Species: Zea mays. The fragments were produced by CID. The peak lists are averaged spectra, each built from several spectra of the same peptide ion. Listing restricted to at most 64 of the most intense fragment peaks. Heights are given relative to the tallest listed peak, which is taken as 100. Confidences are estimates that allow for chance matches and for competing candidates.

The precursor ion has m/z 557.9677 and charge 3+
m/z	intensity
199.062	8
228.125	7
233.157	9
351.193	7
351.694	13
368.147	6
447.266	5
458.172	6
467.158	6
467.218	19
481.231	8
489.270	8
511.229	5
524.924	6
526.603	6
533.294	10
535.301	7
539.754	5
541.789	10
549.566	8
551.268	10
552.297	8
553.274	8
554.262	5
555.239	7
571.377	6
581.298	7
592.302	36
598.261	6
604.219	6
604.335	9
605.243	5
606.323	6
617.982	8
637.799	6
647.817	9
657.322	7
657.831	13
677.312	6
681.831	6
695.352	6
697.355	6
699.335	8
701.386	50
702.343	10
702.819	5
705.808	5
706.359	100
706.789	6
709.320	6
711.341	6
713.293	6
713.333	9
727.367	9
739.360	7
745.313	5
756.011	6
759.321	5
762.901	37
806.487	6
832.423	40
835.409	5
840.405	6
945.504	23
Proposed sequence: FLVETHIMPASSIAR [99%]
Modifications: none; Chemical formula: C75H122N20O21S; Calculated monoisotopic mass: 1670.8814 Da; Share of listed intensity explained: 58%; Cleavages seen: 10 of 14
Assigned peaks: y(5) 533.29, y(6) 604.34, y(7) 701.39, y(7)^2+ 351.19, y(8) 832.42, y(9) 945.50, y(10)^2+ 541.79, y(11)^2+ 592.30, y(13)^2+ 706.36, y(14)^2+ 762.90, b(4) 489.27, b(6) 727.37, b(12)^2+ 657.32, y(12)-H2O^2+ 647.82, y(13)-H2O^2+ 697.36, a(2) 233.16, precursor-NH3^3+ 552.30, int ETH 368.15, int VETH 467.22, int ETHI 481.23